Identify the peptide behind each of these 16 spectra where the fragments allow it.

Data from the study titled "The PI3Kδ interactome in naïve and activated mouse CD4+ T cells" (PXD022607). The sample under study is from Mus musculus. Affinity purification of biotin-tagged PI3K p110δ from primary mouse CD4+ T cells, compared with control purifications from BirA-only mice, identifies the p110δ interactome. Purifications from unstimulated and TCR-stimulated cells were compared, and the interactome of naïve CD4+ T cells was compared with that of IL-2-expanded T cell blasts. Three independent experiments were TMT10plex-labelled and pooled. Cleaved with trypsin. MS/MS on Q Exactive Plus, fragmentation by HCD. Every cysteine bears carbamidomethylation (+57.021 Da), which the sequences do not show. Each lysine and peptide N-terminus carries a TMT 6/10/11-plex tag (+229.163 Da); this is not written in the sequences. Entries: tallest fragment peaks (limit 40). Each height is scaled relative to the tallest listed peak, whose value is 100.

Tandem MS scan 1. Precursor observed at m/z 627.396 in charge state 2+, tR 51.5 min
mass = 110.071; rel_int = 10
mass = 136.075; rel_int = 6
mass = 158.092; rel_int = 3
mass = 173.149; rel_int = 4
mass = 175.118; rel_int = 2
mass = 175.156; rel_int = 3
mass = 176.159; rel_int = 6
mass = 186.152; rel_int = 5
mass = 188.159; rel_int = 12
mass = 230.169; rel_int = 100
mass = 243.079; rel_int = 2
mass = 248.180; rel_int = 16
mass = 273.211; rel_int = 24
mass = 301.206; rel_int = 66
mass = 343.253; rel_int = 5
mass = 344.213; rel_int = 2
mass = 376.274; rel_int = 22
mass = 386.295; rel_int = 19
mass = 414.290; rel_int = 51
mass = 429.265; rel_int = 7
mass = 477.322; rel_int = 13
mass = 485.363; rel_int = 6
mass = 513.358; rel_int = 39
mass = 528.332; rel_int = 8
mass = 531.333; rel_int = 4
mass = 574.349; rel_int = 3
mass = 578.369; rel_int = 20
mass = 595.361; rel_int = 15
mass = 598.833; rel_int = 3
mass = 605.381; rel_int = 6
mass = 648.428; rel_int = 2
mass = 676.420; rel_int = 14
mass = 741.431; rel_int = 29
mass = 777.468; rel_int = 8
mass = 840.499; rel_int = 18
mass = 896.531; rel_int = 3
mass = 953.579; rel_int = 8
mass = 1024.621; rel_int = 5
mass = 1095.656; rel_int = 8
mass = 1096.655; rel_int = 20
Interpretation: AIVYTTK
Match confidence: 99%
What each peak is:
- imm Y, 136.08
- tag ion, 230.17
- a1, 273.21
- b1, 301.21
- y1, 376.27
- a2, 386.30
- b2, 414.29
- y2, 477.32
- a3, 485.36
- b3, 513.36
- y3, 578.37
- a4, 648.43
- b4, 676.42
- y4, 741.43
- b5, 777.47
- y5, 840.50
- y6, 953.58

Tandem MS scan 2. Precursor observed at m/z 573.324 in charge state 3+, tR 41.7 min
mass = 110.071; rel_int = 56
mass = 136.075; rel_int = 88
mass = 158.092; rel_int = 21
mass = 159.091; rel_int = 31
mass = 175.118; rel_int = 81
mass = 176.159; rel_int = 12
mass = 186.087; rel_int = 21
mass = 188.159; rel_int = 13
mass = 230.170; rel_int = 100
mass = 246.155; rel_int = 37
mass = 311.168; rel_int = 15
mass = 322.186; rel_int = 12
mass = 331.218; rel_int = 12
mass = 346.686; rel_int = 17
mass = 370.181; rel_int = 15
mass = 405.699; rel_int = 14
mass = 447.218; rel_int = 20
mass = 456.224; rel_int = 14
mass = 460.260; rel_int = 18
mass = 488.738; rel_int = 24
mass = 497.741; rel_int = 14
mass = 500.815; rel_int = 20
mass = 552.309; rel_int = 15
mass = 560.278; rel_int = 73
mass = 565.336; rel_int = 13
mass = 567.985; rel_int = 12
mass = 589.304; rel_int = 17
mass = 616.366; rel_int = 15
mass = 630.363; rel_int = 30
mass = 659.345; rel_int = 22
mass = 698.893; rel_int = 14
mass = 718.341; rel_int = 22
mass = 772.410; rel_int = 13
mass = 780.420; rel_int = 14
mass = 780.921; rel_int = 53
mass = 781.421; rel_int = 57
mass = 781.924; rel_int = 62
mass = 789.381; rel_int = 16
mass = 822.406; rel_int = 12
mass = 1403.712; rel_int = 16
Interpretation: TEEEALKHFR
Match confidence: 99%
What each peak is:
- imm H, 110.07
- y1-17, 158.09
- y1, 175.12
- tag ion, 230.17
- y2, 322.19
- b1, 331.22
- b2, 460.26
- y6(2+), 500.82
- y7(2+), 565.34
- b3, 589.30
- b7(2+), 630.36
- b8(2+), 698.89
- b4, 718.34
- b5, 789.38

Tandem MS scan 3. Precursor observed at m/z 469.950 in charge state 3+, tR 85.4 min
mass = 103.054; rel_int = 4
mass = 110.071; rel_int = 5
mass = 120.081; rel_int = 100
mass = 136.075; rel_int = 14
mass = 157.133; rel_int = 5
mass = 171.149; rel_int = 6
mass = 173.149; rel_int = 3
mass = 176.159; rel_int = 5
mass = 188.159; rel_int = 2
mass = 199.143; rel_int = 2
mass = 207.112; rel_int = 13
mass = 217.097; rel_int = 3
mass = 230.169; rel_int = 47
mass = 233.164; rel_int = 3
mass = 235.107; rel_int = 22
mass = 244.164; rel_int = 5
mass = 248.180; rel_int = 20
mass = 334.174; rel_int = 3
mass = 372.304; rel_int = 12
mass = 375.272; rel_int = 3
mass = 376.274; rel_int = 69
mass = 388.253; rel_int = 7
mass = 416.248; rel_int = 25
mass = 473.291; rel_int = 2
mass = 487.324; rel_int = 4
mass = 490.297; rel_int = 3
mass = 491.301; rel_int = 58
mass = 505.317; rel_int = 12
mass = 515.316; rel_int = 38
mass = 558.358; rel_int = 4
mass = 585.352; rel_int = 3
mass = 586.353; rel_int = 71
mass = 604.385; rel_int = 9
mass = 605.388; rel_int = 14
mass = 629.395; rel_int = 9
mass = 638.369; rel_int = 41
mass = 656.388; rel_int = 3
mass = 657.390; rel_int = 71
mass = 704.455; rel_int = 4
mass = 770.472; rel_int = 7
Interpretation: WVAAIFDK
Match confidence: 99%
What each peak is:
- imm F, 120.08
- tag ion, 230.17
- y1, 376.27
- a1, 388.25
- b1, 416.25
- y2-18, 473.29
- a2, 487.32
- y2, 491.30
- b2, 515.32
- a3, 558.36
- b3, 586.35
- a4, 629.40
- y3, 638.37
- b4, 657.39
- b5, 770.47

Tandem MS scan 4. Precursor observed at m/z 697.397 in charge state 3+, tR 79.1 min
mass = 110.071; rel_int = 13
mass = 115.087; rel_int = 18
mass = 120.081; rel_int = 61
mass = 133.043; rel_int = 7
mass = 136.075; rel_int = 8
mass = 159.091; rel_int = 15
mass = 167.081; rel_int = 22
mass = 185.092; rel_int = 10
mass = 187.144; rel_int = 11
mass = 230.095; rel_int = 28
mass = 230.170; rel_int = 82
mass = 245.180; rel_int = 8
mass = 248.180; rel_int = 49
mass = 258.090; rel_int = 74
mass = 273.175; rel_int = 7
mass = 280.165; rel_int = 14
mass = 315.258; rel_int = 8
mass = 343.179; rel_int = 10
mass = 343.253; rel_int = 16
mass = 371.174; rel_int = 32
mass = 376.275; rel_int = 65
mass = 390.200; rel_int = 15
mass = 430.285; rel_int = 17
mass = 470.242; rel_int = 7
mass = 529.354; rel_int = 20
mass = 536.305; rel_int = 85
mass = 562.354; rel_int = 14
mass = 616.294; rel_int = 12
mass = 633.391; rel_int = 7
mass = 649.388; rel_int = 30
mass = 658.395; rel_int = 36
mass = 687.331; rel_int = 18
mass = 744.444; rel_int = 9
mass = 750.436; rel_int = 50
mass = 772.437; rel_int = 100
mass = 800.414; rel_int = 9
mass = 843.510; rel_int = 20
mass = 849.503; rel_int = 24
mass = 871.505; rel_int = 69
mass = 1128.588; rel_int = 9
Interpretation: LSVENVPCIVTLCK
Match confidence: 99%
What each peak is:
- imm C(cam), 133.04
- PC-28 internal, 230.10
- tag ion, 230.17
- PC internal, 258.09
- a1, 315.26
- b1, 343.25
- PCI internal, 371.17
- y1, 376.28
- b2, 430.29
- VPCI internal, 470.24
- b3, 529.35
- y2, 536.31
- y3, 649.39
- b4, 658.40
- a5, 744.44
- y4, 750.44
- b5, 772.44
- a6, 843.51
- y5, 849.50
- b6, 871.51
- b8, 1128.59

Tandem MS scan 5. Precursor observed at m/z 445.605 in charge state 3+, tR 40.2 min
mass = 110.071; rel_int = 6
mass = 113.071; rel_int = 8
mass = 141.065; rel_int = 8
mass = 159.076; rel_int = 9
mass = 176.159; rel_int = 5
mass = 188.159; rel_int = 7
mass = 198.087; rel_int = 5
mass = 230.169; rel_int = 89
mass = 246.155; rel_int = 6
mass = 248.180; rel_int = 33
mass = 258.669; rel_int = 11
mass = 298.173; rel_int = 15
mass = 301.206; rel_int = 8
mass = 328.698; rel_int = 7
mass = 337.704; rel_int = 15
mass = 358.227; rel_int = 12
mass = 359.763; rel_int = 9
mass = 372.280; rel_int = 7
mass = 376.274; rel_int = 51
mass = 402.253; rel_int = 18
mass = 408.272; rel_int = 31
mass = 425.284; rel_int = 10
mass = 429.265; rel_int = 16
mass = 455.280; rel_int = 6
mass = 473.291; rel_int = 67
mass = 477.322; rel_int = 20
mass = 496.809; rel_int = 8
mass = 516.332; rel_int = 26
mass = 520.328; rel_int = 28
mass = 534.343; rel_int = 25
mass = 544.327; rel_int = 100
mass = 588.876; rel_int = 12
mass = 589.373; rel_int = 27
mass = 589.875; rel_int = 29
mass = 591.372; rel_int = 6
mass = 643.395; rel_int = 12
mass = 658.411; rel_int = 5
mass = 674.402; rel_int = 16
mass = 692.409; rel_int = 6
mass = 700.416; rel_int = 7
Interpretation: ATAAVGTGTK
Match confidence: 99%
What each peak is:
- GT-18 internal, 141.07
- GT internal, 159.08
- tag ion, 230.17
- y3-18(2+), 258.67
- b1, 301.21
- y5-18(2+), 337.70
- y1, 376.27
- b2, 402.25
- b3-18, 455.28
- b3, 473.29
- y2, 477.32
- y3-18, 516.33
- y3, 534.34
- b4, 544.33
- b5, 643.40
- y5-18, 674.40
- y5, 692.41
- b6, 700.42

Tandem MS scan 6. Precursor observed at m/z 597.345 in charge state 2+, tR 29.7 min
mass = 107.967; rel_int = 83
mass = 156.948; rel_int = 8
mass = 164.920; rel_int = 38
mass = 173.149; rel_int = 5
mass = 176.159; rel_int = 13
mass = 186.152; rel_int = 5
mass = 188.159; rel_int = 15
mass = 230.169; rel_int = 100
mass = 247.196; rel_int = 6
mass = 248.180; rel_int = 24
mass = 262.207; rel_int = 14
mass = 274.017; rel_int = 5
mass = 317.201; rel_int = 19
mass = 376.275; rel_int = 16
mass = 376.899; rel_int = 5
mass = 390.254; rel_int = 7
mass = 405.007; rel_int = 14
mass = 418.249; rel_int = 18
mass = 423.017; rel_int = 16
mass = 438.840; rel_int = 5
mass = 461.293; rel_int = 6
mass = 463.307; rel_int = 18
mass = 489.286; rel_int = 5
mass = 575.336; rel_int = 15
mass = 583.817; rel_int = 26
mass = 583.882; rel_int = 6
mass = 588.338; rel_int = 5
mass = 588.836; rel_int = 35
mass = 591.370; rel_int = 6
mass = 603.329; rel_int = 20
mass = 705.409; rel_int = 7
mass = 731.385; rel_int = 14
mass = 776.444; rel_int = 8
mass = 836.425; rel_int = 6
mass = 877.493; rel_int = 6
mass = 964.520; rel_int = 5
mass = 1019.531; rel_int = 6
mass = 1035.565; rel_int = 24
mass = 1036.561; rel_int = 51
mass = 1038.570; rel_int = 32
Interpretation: STANQSK
Match confidence: 99%
What each peak is:
- tag ion, 230.17
- b1, 317.20
- y1, 376.28
- a2, 390.25
- b2, 418.25
- a3, 461.29
- y2, 463.31
- b3, 489.29
- a4, 575.34
- precursor-18(2+), 588.34
- precursor-17(2+), 588.84
- y3, 591.37
- b4, 603.33
- y4, 705.41
- b5, 731.39
- y5, 776.44
- y6, 877.49

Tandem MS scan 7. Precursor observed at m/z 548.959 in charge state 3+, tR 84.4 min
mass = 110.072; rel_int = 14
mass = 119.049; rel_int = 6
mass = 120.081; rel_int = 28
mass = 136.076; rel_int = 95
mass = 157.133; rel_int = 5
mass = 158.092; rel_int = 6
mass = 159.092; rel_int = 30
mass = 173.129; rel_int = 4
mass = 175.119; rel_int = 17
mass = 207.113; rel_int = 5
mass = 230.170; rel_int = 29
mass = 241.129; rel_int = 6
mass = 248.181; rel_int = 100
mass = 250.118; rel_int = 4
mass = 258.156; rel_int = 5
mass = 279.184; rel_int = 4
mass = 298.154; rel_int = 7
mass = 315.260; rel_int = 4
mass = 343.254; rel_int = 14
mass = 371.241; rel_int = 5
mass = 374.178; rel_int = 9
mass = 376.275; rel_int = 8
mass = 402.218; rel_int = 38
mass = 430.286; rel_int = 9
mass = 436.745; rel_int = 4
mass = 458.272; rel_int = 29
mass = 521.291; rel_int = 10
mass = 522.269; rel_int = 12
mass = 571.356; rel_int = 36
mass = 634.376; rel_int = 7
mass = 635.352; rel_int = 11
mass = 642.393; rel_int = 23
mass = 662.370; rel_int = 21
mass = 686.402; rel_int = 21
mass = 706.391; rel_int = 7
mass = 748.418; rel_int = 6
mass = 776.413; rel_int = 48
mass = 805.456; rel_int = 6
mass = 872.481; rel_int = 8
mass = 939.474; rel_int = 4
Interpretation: GDFLNYALSLM(ox)R
Match confidence: 99%
What each peak is:
- imm F, 120.08
- imm Y, 136.08
- y1-17, 158.09
- y1, 175.12
- tag ion, 230.17
- y2-64, 258.16
- y3-64, 371.24
- b2, 402.22
- y4-64, 458.27
- a3, 521.29
- y4, 522.27
- y5-64, 571.36
- a4, 634.38
- y5, 635.35
- y6-64, 642.39
- b4, 662.37
- y6, 706.39
- a5, 748.42
- b5, 776.41
- y7-64, 805.46
- b6, 939.47

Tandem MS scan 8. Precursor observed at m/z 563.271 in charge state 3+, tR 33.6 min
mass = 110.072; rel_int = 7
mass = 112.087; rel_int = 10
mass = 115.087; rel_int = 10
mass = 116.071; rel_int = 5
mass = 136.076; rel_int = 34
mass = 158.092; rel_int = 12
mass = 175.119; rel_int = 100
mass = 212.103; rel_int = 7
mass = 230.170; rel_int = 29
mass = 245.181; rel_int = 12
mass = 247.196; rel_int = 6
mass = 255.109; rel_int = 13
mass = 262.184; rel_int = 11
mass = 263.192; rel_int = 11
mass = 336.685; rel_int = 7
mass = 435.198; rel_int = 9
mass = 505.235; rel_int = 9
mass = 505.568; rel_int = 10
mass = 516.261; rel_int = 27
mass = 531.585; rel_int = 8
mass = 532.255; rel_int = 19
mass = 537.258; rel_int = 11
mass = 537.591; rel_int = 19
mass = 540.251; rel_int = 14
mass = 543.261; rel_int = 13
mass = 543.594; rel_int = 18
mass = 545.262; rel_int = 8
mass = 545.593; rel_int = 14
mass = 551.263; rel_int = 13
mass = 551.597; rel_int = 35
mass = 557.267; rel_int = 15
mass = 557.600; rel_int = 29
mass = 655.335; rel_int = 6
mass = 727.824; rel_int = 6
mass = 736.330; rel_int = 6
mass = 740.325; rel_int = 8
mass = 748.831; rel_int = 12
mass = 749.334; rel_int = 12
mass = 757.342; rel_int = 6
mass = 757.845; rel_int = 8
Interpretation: GGGDRYEDRYDR
Match confidence: 90%
What each peak is:
- imm R-17, 112.09
- imm Y, 136.08
- y1-17, 158.09
- y1, 175.12
- tag ion, 230.17
- b5(2+), 336.69
- y3-18, 435.20
- b4, 516.26
- b8(2+), 540.25
- precursor-18(3+), 557.27
- precursor-17(3+), 557.60
- b5-17, 655.34
- b11-17(2+), 748.83
- b11-17(2+)+i, 749.33
- b11(2+), 757.34
- b11(2+)+i, 757.85

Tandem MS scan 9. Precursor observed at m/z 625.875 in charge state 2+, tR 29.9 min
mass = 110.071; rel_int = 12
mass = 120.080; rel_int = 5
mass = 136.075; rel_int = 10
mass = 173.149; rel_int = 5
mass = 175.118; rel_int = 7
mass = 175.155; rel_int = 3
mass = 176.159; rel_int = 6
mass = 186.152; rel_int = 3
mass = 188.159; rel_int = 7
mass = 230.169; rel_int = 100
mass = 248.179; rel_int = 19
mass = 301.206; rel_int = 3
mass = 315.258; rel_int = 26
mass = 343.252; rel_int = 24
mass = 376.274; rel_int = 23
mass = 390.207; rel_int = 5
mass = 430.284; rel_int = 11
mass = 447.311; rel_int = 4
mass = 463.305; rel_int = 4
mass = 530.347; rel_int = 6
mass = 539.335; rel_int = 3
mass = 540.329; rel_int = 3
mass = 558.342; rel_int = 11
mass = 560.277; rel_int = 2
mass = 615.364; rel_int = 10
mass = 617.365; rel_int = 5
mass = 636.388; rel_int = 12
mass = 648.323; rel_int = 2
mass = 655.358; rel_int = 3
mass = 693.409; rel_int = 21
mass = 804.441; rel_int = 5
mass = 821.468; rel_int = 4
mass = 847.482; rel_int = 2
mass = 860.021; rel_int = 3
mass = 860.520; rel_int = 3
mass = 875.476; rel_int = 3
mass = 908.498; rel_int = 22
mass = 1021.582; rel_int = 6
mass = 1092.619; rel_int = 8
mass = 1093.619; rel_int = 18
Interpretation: ISQGPYK
Match confidence: 99%
What each peak is:
- imm Y, 136.08
- tag ion, 230.17
- a1, 315.26
- b1, 343.25
- y1, 376.27
- b2, 430.28
- a3, 530.35
- y2, 539.34
- b3-18, 540.33
- b3, 558.34
- b4, 615.36
- precursor-17(2+), 617.37
- y3, 636.39
- y4, 693.41
- y5-17, 804.44
- y5, 821.47
- a6, 847.48
- b6, 875.48
- y6, 908.50

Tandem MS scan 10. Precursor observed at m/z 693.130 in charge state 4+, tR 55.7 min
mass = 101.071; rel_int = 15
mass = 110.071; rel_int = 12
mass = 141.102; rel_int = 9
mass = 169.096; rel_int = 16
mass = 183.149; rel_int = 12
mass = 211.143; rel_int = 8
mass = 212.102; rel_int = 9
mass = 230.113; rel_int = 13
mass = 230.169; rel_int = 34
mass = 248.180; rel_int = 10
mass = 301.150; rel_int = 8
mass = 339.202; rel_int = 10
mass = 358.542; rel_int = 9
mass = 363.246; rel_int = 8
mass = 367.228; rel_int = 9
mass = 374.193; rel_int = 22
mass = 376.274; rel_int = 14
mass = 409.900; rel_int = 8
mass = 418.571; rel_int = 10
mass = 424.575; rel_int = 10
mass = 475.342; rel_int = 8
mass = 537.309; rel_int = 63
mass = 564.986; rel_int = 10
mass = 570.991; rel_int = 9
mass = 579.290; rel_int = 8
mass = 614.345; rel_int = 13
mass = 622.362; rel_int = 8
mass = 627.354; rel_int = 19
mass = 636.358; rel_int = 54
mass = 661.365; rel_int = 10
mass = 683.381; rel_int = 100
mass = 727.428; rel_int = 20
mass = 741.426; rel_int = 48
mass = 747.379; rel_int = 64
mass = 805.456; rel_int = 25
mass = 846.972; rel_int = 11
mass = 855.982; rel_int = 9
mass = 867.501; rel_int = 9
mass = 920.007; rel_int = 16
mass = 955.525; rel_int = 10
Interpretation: HGYEKPTPIQTQAIPAIM(ox)SGR
Match confidence: 99%
What each peak is:
- imm Q, 101.07
- imm H, 110.07
- PA-28 internal, 141.10
- PA internal, 169.10
- PI-28 internal, 183.15
- PI internal, 211.14
- QT-18 internal, 212.10
- QT internal, 230.11
- tag ion, 230.17
- TQA internal, 301.15
- PIQ internal, 339.20
- b5(3+), 358.54
- b1, 367.23
- y7(2+), 374.19
- b7(3+), 424.58
- b5(2+), 537.31
- b11(3+), 570.99
- y5, 579.29
- b7-18(2+), 627.35
- b7(2+), 636.36
- y7-64, 683.38
- b9(2+), 741.43
- y7, 747.38
- b10(2+), 805.46
- b11-18(2+), 846.97
- b11(2+), 855.98
- y9-64, 867.50
- b12(2+), 920.01
- b13(2+), 955.53

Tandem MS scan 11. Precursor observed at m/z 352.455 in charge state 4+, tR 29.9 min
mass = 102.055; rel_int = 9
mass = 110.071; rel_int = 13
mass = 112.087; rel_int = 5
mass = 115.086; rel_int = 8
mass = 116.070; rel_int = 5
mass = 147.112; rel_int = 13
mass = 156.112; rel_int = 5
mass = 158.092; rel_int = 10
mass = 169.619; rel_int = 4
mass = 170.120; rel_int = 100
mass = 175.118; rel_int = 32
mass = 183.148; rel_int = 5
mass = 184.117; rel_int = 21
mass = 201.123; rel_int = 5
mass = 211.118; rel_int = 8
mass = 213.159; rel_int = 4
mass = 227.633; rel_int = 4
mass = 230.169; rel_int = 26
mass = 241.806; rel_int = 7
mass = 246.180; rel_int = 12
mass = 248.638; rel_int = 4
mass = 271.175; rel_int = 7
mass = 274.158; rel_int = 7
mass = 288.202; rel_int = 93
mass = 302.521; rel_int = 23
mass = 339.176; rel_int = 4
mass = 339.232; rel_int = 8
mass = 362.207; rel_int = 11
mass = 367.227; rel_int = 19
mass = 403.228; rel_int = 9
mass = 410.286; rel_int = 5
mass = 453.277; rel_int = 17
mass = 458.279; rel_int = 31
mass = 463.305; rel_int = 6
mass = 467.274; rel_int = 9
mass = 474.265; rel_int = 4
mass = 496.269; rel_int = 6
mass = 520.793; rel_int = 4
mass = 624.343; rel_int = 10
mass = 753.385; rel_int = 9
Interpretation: HEARPLADLR
Match confidence: 99%
What each peak is:
- imm E, 102.06
- imm H, 110.07
- imm R-17, 112.09
- y1-17, 158.09
- y1, 175.12
- b1(2+), 184.12
- tag ion, 230.17
- b4(3+), 241.81
- b2(2+), 248.64
- y2-17, 271.18
- b5(3+), 274.16
- y2, 288.20
- a1, 339.23
- b4(2+), 362.21
- b1, 367.23
- y3, 403.23
- b6(2+), 467.27
- y4, 474.27
- b2, 496.27
- y9(2+), 520.79

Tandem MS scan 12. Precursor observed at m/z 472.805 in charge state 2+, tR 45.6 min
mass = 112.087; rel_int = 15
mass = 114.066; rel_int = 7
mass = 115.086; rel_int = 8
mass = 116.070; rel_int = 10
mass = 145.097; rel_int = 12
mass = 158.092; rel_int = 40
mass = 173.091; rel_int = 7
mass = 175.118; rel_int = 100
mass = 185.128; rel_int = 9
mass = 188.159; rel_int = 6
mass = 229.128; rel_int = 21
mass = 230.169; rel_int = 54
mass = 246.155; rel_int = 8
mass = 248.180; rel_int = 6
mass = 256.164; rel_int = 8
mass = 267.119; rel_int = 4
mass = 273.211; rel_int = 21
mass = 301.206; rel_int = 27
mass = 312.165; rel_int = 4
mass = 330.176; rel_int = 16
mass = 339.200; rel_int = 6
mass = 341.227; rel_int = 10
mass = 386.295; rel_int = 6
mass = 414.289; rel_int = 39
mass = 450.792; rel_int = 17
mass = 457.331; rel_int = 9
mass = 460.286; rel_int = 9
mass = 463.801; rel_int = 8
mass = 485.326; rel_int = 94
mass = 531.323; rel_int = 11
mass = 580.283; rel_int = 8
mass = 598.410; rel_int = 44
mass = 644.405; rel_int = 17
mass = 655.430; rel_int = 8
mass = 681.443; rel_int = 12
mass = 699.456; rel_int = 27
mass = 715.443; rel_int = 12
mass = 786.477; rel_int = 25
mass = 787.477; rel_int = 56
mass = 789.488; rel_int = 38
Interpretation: ALALTAR
Match confidence: 99%
What each peak is:
- imm R-17, 112.09
- TA-28 internal, 145.10
- y1-17, 158.09
- TA internal, 173.09
- y1, 175.12
- LA internal, 185.13
- y2-17, 229.13
- tag ion, 230.17
- y2, 246.16
- a1, 273.21
- b1, 301.21
- y3-17, 330.18
- a2, 386.30
- b2, 414.29
- a3, 457.33
- y4, 460.29
- precursor-18(2+), 463.80
- b3, 485.33
- y5, 531.32
- b4, 598.41
- y6, 644.41
- b5-18, 681.44
- b5, 699.46

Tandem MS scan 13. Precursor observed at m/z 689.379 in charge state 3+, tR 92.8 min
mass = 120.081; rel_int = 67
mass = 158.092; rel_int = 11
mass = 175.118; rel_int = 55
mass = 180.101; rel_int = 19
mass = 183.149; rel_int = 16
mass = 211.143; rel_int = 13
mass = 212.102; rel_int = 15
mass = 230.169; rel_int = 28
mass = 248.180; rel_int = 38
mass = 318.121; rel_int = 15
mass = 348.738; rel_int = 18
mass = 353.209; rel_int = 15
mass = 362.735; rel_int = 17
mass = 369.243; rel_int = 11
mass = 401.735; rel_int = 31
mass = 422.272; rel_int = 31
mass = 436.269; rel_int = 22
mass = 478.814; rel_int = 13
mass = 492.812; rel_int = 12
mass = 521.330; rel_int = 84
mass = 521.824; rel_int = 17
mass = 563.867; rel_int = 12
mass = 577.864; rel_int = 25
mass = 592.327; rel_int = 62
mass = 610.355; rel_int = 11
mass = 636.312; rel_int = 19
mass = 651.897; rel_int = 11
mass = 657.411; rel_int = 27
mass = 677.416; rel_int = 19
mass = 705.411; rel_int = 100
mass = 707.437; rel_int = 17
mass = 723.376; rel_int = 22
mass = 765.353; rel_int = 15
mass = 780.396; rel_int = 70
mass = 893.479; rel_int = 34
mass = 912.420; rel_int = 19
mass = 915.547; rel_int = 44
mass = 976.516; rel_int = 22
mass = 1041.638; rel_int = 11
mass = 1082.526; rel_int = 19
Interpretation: RPLQFLGLFETSLCR
Match confidence: 99%
What each peak is:
- imm F, 120.08
- y1-17, 158.09
- y1, 175.12
- tag ion, 230.17
- y2-17, 318.12
- b4(2+), 362.74
- b5(2+), 436.27
- b6(2+), 492.81
- b8(2+), 577.86
- y5, 636.31
- b4-17, 707.44
- y6, 765.35
- y7, 912.42
- b7, 1041.64
- y9, 1082.53

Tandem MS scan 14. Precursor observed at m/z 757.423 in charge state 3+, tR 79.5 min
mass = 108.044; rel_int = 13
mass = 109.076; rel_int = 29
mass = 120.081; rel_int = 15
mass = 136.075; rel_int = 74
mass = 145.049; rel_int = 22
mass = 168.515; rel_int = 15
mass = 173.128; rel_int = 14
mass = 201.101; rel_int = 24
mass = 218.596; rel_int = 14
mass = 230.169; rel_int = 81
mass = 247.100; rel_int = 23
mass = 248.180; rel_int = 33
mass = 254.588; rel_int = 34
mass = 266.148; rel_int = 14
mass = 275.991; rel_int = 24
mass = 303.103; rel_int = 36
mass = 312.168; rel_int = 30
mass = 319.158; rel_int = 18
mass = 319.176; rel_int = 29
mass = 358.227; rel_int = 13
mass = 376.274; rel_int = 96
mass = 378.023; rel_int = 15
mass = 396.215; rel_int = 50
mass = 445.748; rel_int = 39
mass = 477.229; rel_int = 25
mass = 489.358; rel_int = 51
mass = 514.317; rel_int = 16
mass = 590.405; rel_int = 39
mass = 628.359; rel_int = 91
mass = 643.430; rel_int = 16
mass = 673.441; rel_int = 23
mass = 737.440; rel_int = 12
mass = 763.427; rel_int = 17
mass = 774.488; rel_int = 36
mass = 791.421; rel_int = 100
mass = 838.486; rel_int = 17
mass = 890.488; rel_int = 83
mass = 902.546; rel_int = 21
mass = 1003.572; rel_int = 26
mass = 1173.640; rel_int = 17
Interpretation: QGVNYVLTSIQTM(ox)TLK
Match confidence: 90%
What each peak is:
- imm Y, 136.08
- tag ion, 230.17
- b1, 358.23
- y1, 376.27
- y2, 489.36
- b3, 514.32
- y3, 590.41
- b4, 628.36
- y4-64, 673.44
- y4, 737.44
- a5, 763.43
- y5-64, 774.49
- b5, 791.42
- y5, 838.49
- b6, 890.49
- y6-64, 902.55
- b7, 1003.57
- b9-18, 1173.64

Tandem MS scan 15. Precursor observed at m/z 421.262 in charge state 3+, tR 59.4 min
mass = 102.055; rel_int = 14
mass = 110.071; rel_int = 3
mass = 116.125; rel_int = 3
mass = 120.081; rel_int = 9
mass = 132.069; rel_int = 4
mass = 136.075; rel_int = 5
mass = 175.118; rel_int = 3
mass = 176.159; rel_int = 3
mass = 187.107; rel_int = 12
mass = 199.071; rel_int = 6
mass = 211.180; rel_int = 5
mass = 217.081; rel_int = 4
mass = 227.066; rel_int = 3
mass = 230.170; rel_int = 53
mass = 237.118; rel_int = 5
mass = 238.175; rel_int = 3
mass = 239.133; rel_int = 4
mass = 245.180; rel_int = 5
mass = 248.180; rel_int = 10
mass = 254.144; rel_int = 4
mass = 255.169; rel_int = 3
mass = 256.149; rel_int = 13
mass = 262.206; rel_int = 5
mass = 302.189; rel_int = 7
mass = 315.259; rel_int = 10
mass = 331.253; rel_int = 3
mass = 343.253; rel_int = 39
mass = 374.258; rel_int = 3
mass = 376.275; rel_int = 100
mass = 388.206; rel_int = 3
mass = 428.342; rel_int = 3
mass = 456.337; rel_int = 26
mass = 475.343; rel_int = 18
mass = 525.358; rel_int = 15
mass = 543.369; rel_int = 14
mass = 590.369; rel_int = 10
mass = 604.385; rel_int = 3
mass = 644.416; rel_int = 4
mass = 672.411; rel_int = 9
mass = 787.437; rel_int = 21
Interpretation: LLSEDVK
Match confidence: 75%
Alternatives: LISEDVK (confidence 25%)
What each peak is (first sequence):
- imm E, 102.06
- SE-18 internal, 199.07
- SE internal, 217.08
- tag ion, 230.17
- y2(2+), 238.18
- a1, 315.26
- b1, 343.25
- y1, 376.28
- a2, 428.34
- b2, 456.34
- y2, 475.34
- b3-18, 525.36
- b3, 543.37
- y3, 590.37
- a4, 644.42
- b4, 672.41
- b5, 787.44

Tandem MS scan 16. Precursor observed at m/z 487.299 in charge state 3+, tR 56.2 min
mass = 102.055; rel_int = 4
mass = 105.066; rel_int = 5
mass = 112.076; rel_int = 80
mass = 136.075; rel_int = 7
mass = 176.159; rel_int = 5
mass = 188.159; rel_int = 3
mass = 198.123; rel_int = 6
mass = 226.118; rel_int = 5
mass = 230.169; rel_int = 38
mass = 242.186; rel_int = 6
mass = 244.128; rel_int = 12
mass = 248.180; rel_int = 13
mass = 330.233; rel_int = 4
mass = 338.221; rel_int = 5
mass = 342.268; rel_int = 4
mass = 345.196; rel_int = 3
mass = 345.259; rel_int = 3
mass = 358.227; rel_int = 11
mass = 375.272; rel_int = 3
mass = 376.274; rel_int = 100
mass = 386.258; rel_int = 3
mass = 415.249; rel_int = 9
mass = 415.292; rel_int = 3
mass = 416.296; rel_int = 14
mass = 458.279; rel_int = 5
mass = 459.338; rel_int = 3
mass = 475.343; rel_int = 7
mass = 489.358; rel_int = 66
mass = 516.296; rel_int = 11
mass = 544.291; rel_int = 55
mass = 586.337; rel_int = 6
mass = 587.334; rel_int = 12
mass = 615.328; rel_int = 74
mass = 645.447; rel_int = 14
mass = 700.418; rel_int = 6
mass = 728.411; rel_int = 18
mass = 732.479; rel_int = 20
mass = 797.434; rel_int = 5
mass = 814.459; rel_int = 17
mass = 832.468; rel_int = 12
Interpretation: DLQQASLVK
Match confidence: 95%
What each peak is:
- tag ion, 230.17
- b1, 345.20
- y1, 376.27
- b2, 458.28
- y2, 475.34
- b3, 586.34